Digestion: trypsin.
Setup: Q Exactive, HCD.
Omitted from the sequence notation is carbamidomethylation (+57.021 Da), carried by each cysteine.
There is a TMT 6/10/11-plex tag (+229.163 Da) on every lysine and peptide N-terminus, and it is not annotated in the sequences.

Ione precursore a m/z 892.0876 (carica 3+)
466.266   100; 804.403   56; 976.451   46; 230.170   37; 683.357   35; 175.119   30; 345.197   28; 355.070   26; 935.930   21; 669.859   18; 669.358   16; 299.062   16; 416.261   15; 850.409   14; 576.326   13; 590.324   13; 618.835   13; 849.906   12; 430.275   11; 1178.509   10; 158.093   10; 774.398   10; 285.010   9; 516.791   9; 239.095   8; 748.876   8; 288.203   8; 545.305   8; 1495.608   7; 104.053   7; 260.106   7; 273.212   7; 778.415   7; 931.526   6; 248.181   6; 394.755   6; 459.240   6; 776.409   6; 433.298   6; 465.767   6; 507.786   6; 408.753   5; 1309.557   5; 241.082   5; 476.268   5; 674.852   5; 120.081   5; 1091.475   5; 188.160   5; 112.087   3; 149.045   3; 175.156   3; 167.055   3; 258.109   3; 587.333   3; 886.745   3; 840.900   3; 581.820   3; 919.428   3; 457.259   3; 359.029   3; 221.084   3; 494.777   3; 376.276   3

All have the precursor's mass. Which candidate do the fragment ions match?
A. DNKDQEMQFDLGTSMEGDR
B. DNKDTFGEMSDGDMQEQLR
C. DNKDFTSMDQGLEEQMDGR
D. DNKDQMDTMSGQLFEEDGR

Candidate B. Matched ions (b and y): 6 for A, 23 for B, 8 for C and 6 for D.

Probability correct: 99%
Peak identities: 175.119 [y1], 288.203 [y2], 416.261 [y3], 545.305 [y4], 804.403 [y6], 919.428 [y7], 976.451 [y8], 1091.475 [y9], 1178.509 [y10], 1309.557 [y11], 1495.608 [y13], 345.197 [b1], 459.240 [b2], 408.753 [b3(2+)], 931.526 [b4], 466.266 [b4(2+)], 516.791 [b5(2+)], 590.324 [b6(2+)], 618.835 [b7(2+)], 683.357 [b8(2+)], 748.876 [b9(2+)], 849.906 [b11(2+)], 935.930 [b13(2+)], 158.093 [y1-NH3], 457.259 [b4-H2O(2+)], 507.786 [b5-H2O(2+)], 840.900 [b11-H2O(2+)], 258.109 [int. QE], 260.106 [int. MQ], 587.333 [int. NKD], 104.053 [imm M], 112.087 [imm R-NH3], 120.081 [imm F], 230.170 [cleaved tag], 850.409 [b11(2+) iso1]